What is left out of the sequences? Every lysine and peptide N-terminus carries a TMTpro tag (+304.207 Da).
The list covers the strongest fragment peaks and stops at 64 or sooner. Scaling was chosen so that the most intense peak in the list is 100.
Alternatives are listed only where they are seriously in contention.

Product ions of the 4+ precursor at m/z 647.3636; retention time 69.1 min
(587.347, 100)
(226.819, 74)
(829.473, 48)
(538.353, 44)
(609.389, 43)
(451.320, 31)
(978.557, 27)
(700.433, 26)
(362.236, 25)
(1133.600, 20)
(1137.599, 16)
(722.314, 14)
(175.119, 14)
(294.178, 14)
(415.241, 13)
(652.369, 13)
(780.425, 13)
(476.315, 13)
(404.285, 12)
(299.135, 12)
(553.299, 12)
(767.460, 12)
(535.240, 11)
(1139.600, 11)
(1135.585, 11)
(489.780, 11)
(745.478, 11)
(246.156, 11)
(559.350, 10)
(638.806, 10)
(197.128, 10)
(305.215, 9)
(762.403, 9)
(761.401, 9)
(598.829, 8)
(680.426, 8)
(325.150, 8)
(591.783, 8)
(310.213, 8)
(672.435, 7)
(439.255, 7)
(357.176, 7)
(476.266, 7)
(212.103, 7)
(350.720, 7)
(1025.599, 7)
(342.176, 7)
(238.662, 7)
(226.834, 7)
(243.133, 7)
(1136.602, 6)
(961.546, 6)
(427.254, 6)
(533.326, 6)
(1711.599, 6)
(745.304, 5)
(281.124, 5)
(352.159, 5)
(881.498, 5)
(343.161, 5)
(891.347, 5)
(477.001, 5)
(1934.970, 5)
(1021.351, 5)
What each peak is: 197.128 is int. PV, 212.103 is int. PN, 243.133 is int. IE, 281.124 is int. PNS-H2O, 299.135 is int. PNS, 305.215 is tag ion, 310.213 is int. PVL, 325.150 is int. ENV-H2O, 342.176 is int. NVQ, 343.161 is int. ENV, 357.176 is int. LEN, 362.236 is b1, 439.255 is int. IEPV, 451.320 is y1, 489.780 is y7++, 538.353 is y2, 553.299 is int. PVLEN, 559.350 is a3, 587.347 is b3, 609.389 is y3, 652.369 is int. PVLENV, 672.435 is a4, 680.426 is y4, 700.433 is b4, 767.460 is y5, 829.473 is b5, 881.498 is y6, 978.557 is y7, 1025.599 is b7
Proposed peptides:
  GPQIEPVLENVQPNSAASK [very high]
Modified residues: only the fixed ones | Calculated monoisotopic mass: 2585.4310 Da | Precursor error: -2.2 ppm | Observed mass: 2585.425 Da | Order not shown by the fragments: P2-Q3, P6-V7, L8-Q12

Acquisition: Digestion enzyme: trypsin. Instrument of acquisition: Orbitrap Fusion Lumos.